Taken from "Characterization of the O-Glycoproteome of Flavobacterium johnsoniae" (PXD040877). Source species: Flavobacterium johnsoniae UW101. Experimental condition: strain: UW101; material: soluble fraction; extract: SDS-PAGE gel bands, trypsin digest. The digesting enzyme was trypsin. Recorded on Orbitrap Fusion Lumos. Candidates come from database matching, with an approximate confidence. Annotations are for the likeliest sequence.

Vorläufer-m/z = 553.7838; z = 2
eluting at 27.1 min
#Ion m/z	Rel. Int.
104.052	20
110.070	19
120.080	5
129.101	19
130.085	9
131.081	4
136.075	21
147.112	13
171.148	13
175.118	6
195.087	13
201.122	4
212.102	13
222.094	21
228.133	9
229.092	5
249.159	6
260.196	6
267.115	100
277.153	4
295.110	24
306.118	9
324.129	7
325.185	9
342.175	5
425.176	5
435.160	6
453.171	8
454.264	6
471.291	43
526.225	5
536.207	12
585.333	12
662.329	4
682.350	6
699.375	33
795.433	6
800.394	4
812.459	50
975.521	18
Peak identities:
y1 +K: 147.112
y2 +I: 260.196
y4 +PN: 471.291
y5 +N: 585.333
y6 +N: 699.375
y7 +L: 812.459
y8 +Y: 975.521
b2 +MY: 295.110
y1-18: 129.101
y1-17: 130.085
y4-17: 454.264
y6-17: 682.350
y7-17: 795.433
a2: 267.115
internal-NP: 212.102
internal-LN: 228.133
internal-NN: 229.092
internal-YL-28: 249.159
internal-YL: 277.153
internal-PNI: 325.185
internal-LNN: 342.175
imm. M: 104.052
imm. Y: 136.075
Peptide call: MYLNNPNIK (0.99)
Formula: C49H79N13O14S
Calculated monoisotopic mass: 1105.5590 Da
Precursor error: -5.4 ppm
Matched intensity: 75%
Species: Flavobacterium johnsoniae
Measured neutral mass: 1105.553 Da
Residues the ladder does not order: P6-N7